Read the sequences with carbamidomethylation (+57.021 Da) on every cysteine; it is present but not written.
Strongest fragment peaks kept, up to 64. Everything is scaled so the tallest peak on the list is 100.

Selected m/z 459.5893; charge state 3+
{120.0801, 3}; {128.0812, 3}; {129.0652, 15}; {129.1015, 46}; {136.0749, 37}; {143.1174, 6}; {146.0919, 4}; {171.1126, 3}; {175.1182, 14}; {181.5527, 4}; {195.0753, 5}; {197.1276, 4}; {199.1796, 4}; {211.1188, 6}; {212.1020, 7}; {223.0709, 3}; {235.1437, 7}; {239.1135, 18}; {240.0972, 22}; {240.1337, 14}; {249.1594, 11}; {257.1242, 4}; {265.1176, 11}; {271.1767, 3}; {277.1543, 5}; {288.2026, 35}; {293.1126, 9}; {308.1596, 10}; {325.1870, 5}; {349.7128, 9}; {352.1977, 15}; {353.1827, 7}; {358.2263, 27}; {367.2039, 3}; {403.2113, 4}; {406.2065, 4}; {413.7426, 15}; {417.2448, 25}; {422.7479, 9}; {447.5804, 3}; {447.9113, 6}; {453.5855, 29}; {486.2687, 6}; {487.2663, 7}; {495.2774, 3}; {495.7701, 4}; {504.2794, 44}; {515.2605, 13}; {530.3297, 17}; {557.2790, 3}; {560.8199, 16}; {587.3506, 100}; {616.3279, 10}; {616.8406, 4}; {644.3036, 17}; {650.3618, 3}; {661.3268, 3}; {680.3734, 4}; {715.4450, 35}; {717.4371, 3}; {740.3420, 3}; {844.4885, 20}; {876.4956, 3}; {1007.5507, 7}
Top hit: QQIYEKGLELR
Assignment confidence: 0.99
PTMs: none | Intensity explained: 74% | Bonds covered: 9 of 10
Marked peaks:
{120.0801, 3} <unknown>; {128.0812, 3} <unknown>; {129.0652, 15} <unknown>; {129.1015, 46} <unknown>; {136.0749, 37} <Y immonium>; {143.1174, 6} <internal GL-CO>; {146.0919, 4} <unknown>; {171.1126, 3} <internal GL>; {175.1182, 14} <y1>; {181.5527, 4} <unknown>; {195.0753, 5} <unknown>; {197.1276, 4} <unknown>; {199.1796, 4} <unknown>; {211.1188, 6} <unknown>; {212.1020, 7} <unknown>; {223.0709, 3} <unknown>; {235.1437, 7} <unknown>; {239.1135, 18} <b2-H2O>; {240.0972, 22} <b2-NH3>; {240.1337, 14} <unknown>; {249.1594, 11} <internal IY-CO>; {257.1242, 4} <b2>; {265.1176, 11} <internal YE-CO>; {271.1767, 3} <y2-NH3>; {277.1543, 5} <internal IY>; {288.2026, 35} <y2>; {293.1126, 9} <internal YE>; {308.1596, 10} <unknown>; {325.1870, 5} <unknown>; {349.7128, 9} <y6-NH3²⁺>; {352.1977, 15} <b3-H2O>; {353.1827, 7} <b3-NH3>; {358.2263, 27} <y6²⁺>; {367.2039, 3} <unknown>; {403.2113, 4} <unknown>; {406.2065, 4} <unknown>; {413.7426, 15} <y7-H2O²⁺>; {417.2448, 25} <y3>; {422.7479, 9} <y7²⁺>; {447.5804, 3} <unknown>; {447.9113, 6} <unknown>; {453.5855, 29} <p-H2O³⁺>; {486.2687, 6} <unknown>; {487.2663, 7} <unknown>; {495.2774, 3} <y8-H2O²⁺>; {495.7701, 4} <y8-NH3²⁺>; {504.2794, 44} <y8²⁺>; {515.2605, 13} <b4-H2O>; {530.3297, 17} <y4>; {557.2790, 3} <unknown>; {560.8199, 16} <y9²⁺>; {587.3506, 100} <y5>; {616.3279, 10} <unknown>; {616.8406, 4} <unknown>; {644.3036, 17} <b5-H2O>; {650.3618, 3} <unknown>; {661.3268, 3} <unknown>; {680.3734, 4} <unknown>; {715.4450, 35} <y6>; {717.4371, 3} <unknown>; {740.3420, 3} <unknown>; {844.4885, 20} <y7>; {876.4956, 3} <unknown>; {1007.5507, 7} <y8>

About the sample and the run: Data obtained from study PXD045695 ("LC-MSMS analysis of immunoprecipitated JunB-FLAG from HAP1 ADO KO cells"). Organism: Homo sapiens. The study asks whether N-terminal cysteine proteins are acetylated by NatA or oxidised by the oxygen-sensing enzyme ADO. Here, FLAG-tagged JunB was immunoprecipitated from ADO knockout HAP1 cells treated with control siRNA or siRNA against NAA10 or NAA20, with two biological replicates each. The JunB N-terminal acetylation status was then determined by LC-MS/MS. Flag-Trap immunoprecipitation of JUNB-FLAG, on-bead reduction (DTT), alkylation (chloroacetamide), overnight Arg-C digestion, C18 desalting; nanoLC (Ultimate 3000, EASY-spray) coupled to Orbitrap Eclipse, label-free DDA. Experimental condition: strain: HAP1; material: cells; genotype: ADO knockout, transfected with JUNB-FLAG plasmid; health: chronic myelogenous leukemia derived cell line; treatment: non-targeting control siRNA; dose: 25 nM siRNA; medium: IMDM; extract: JUNB-FLAG immunoprecipitation (Flag-Trap), Arg-C digest. Instrument = Orbitrap Eclipse; fragmentation = HCD.